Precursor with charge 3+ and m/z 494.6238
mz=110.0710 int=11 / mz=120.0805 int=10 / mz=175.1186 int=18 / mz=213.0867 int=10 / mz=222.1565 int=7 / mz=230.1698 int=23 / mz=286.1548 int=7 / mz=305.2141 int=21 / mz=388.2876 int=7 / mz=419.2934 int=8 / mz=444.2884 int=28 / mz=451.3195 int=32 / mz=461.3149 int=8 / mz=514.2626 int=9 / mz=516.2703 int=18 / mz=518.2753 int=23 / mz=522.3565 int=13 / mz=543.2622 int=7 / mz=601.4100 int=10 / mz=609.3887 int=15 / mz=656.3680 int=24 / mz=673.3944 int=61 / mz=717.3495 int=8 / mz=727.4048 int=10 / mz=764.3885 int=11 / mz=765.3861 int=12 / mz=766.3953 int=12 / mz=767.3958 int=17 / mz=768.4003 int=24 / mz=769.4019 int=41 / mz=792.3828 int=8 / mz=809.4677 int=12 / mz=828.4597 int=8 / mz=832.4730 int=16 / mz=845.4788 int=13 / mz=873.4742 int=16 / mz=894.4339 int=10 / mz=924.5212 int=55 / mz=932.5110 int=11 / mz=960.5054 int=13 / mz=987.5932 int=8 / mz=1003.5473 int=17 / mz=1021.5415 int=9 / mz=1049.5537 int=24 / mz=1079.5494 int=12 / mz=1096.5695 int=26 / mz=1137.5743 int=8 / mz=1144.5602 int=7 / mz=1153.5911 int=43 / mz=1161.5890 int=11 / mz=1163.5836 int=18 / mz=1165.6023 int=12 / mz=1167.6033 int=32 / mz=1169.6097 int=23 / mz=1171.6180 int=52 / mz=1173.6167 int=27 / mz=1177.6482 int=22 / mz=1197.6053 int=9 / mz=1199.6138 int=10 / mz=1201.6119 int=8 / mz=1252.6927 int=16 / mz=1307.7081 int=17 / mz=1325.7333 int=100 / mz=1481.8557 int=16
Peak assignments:
- y1+ +K[+304.2071], 451.3195
- y2+ +A, 522.3565
- y3+ +S, 609.3887
- y5+ +AE, 809.4677
- y7+ +PD, 1021.5415
- b1+ +[+304.2071]-R, 461.3149
- b3+ +PD, 673.3944
- b5+ +AE, 873.4742
- b6+ +S, 960.5054
- b7++ +A, 516.2703
- b3-NH3+, 656.3680
- b4-NH3+, 727.4048
- a5+, 845.4788
- a6+, 932.5110
- parent+, 1481.8557
- tag ion, 305.2141
What it could be:
#1 [+304.2071]-RPDAESAK[+304.2071] - near certain, 99%
Modified residues: a TMTpro tag on the N-terminus and a TMTpro tag on K8 | Error: +0.1 ppm | Share of listed intensity explained: 24% | From protein: Nuclease EXOG, mitochondrial (Exog, Q8C163) | Position in protein: 41-48

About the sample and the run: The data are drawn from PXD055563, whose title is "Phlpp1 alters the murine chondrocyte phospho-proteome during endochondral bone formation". The sample was sourced from Mus musculus. Sample conditions: material: chondrocytes; extract: total protein (unenriched); fraction: 12. Peptides were generated by digestion with trypsin. Measured on Orbitrap Fusion Lumos.